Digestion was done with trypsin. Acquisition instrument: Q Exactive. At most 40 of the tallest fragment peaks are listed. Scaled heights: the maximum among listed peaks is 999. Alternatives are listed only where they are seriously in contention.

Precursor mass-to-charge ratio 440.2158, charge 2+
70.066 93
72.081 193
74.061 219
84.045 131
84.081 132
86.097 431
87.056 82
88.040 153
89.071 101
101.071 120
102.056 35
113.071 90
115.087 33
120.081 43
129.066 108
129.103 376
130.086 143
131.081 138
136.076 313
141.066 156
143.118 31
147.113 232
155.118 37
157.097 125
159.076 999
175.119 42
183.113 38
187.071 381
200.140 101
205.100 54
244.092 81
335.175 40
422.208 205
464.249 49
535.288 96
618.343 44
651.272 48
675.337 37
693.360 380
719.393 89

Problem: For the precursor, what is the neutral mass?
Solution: 878.417 Da, where the mass equals 2 times (m/z − 1.00728).

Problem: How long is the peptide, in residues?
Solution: A total of 9 residues.

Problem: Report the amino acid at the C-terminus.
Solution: Lysine (K).

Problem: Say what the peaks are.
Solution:
- 74.06: imm T
- 84.08: imm K-NH3
- 86.10: imm L/I
- 88.04: a1
- 101.07: int(AG-CO)
- 129.07: int(AG)
- 129.10: y1-H2O
- 130.09: y1-NH3
- 147.11: y1
- 159.08: a2
- 187.07: b2
- 244.09: b3
- 335.18: y3
- 422.21: y4
- 535.29: y5
- 693.36: y7

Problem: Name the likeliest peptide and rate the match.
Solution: DAGTISGMK
Posterior probability: 0.99